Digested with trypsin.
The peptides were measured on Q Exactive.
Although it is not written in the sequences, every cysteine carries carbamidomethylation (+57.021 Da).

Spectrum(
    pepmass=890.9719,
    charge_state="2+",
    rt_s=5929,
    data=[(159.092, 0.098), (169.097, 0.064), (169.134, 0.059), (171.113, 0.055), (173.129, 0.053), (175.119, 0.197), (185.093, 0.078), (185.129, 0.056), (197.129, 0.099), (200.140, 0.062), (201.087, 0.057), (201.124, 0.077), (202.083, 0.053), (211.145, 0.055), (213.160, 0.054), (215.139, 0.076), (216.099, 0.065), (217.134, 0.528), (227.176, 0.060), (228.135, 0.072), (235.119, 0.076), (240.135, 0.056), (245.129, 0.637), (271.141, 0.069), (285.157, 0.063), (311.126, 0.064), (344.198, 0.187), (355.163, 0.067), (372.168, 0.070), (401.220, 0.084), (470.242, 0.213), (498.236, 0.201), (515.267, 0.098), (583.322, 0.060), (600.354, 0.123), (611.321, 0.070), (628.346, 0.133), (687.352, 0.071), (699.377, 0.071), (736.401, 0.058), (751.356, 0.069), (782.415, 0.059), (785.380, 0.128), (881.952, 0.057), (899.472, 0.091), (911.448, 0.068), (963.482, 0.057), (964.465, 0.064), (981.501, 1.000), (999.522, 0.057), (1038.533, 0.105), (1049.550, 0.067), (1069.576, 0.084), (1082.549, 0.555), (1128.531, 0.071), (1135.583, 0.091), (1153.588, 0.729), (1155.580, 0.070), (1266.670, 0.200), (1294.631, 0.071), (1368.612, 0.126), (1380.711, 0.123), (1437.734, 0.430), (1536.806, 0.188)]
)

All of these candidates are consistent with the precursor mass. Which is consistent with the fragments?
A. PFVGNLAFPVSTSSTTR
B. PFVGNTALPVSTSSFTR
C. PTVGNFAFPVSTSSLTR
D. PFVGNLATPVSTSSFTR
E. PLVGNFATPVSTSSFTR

D fits best. Matched b and y ions per candidate: 13 for A, 13 for B, 3 for C, 15 for D and 8 for E.

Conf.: high
Interpreted peaks: 169.134 -> internal PV-CO, 175.119 -> y1, 185.129 -> internal LA, 197.129 -> internal PV, 200.140 -> internal NL-CO, 217.134 -> a2, 228.135 -> internal NL, 245.129 -> b2, 271.141 -> internal VGN, 285.157 -> internal GNL, 344.198 -> b3, 401.220 -> b4, 498.236 -> b5-NH3, 515.267 -> b5, 600.354 -> a6, 611.321 -> b6-NH3, 628.346 -> b6, 699.377 -> b7, 782.415 -> b8-H2O, 785.380 -> y7, 963.482 -> y9-H2O, 981.501 -> y9, 1082.549 -> y10, 1135.583 -> y11-H2O, 1153.588 -> y11, 1266.670 -> y12, 1380.711 -> y13, 1437.734 -> y14, 1536.806 -> y15